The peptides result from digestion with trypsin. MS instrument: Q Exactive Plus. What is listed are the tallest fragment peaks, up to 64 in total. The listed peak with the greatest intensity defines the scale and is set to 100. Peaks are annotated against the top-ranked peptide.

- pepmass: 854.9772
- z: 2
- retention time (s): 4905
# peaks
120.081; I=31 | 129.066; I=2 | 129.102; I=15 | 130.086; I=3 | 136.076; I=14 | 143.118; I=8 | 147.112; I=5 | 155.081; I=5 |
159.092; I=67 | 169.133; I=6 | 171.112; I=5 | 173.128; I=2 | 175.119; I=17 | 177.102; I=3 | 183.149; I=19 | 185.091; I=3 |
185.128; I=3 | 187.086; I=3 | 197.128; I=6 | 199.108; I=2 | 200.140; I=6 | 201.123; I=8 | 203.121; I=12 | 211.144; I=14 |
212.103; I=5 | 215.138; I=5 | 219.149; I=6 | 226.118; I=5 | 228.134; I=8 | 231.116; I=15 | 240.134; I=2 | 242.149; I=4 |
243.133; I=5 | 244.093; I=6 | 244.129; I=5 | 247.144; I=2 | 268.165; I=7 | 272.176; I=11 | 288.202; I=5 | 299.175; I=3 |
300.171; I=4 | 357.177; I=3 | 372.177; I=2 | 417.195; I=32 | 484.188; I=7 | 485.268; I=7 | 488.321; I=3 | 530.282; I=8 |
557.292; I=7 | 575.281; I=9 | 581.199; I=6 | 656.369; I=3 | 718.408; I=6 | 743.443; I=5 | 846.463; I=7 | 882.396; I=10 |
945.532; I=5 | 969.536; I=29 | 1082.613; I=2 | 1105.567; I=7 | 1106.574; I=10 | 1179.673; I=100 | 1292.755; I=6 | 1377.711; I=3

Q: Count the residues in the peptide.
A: The peptide is 15 residues long.

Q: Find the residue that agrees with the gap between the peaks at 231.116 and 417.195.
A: The peaks are 186.079 apart, matching tryptophan (W) with residue mass 186.079.

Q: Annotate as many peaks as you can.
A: internal VA-CO = 143.118, imm. W = 159.092, internal VA = 171.112, y1+ = 175.119, internal LP-CO = 183.149, internal SP = 185.091, a2+ = 203.121, internal LP = 211.144, internal EL-CO = 215.138, b2+ = 231.116, internal EL = 243.133, internal WL-CO = 272.176, internal WL = 300.171, internal ATSP = 357.177, b3+ = 417.195, y9++ = 485.268, b4+ = 530.282, y7+ = 743.443, precursor-NH3++ = 846.463, y9+ = 969.536, y10+ = 1082.613, y11+ = 1179.673, y12+ = 1292.755

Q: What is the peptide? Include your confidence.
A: MVWLPIPELVATSPR (prob. 0.99)

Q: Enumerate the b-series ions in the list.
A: b2, b3 and b4.